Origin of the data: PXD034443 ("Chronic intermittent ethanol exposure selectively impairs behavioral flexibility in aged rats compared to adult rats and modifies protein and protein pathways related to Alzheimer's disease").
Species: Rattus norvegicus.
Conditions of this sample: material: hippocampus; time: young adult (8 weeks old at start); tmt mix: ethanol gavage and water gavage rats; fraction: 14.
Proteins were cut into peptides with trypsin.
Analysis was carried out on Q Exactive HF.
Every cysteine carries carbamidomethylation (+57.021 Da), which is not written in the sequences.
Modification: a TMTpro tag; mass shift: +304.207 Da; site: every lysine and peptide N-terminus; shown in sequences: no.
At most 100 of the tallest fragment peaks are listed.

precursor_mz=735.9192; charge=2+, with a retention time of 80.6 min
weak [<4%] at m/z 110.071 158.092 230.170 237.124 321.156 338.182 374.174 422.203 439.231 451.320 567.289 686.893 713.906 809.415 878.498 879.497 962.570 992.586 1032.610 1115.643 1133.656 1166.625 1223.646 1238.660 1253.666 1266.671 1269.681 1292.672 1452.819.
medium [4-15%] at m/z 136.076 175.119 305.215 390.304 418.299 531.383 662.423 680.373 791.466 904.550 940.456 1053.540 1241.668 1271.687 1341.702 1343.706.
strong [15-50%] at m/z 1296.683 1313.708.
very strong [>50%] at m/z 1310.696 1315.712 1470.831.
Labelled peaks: y1 175.119 | y2 338.182 | y3 439.231 | y4 567.289 | y5 680.373 | y6 809.415 | y7 940.456 | y8 1053.540 | b1 418.299 | b2 531.383 | b3 662.423 | b4 791.466 | b5 904.550 | b6 1032.610 | b7 1133.656 | y1-NH3 158.092 | y2-NH3 321.156 | y3-NH3 422.203 | b7-H2O 1115.643 | a1 390.304 | precursor 1470.831 | int. LME 374.174 | imm(Y) 136.076 | tag ion 305.215
Top hit: ILMELQTYR - very high, 99%
Molecular formula: C60[13C]7H112N14[15N]2O18S
Theoretical neutral mass: 1469.8237 Da
Mass error: +0.1 ppm
Share of listed intensity explained: 42%
Cleavages seen: 8 of 8
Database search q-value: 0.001
Stretches of unproven order: none